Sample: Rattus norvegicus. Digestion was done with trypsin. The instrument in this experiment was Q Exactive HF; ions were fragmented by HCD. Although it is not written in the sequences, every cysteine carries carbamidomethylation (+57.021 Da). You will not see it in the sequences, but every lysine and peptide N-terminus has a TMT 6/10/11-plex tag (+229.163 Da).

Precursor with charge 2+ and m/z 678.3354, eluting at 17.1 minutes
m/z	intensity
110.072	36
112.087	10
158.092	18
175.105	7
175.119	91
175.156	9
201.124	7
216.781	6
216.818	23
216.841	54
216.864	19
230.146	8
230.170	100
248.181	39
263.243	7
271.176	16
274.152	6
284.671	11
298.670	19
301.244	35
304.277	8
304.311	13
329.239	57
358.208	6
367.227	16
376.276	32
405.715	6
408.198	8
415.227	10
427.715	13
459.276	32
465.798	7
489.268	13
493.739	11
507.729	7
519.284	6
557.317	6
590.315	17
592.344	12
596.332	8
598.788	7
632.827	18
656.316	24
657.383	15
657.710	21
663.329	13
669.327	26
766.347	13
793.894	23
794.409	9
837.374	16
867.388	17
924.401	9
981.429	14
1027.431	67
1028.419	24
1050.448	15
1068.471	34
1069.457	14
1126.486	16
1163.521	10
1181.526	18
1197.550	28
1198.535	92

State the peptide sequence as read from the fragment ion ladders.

Precursor m/z = 678.3354, charge = 2+, neutral mass = 1354.656 Da.

y ions: C-terminus first, starting mass water plus a proton (19.018):
y1 175.119: +156.101 = R
y(n) 519.284: +344.165 = a gap of unknown composition
y(n) 766.347: +247.063 = tentatively C(+57.02) + S, order unknown
y(n) 867.388: +101.041 = T
y(n) 1027.431: +160.043 = C(+57.02)
Last y ion to whole peptide (MH+): 328.23 = V with the terminal +229.16

b series, reading in from the N-terminus, initial value a proton (1.007):
b1 329.239: +328.232 = V with the terminal +229.16
b2 489.268: +160.029 = C(+57.02)
b3 590.315: +101.047 = T
b5 837.374: +247.059 = tentatively C(+57.02) + S, order unknown
b6 924.401: +87.027 = S
b7 981.429: +57.028 = G
b8 1068.471: +87.042 = S
The gap from the last b ion to the whole peptide (MH+, less water) is 269.18, which corresponds to tentatively L/I + R, order unknown

Between the cleavages of b 1068.471 and y 175.119, by the precursor mass: 113.08 = L/I

These steps get as far as VCT(247.059 Da)SGSLR, leaving the gaps open. L is written for L/I.

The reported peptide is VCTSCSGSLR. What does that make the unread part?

- SC[Carbamidomethyl]: calculated 247.063, observed 247.059
Its calculated mass is 1354.654 Da, and the precursor gives 1354.656.

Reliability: almost certain, 99%
Explained peaks:
- R-NH3 immonium, 112.09
- y1-NH3, 158.09
- y1, 175.12
- cleaved tag, 230.17
- y2-NH3, 271.18
- a1, 301.24
- b1, 329.24
- y3-NH3, 358.21
- y4-NH3, 415.23
- b2, 489.27
- y5, 519.28
- b3, 590.32
- prec-H2O²⁺, 669.33
- y7, 766.35
- b5, 837.37
- y8, 867.39
- b6, 924.40
- b7, 981.43
- y9, 1027.43
- b8-H2O, 1050.45
- b8, 1068.47
- b9-H2O, 1163.52
- b9, 1181.53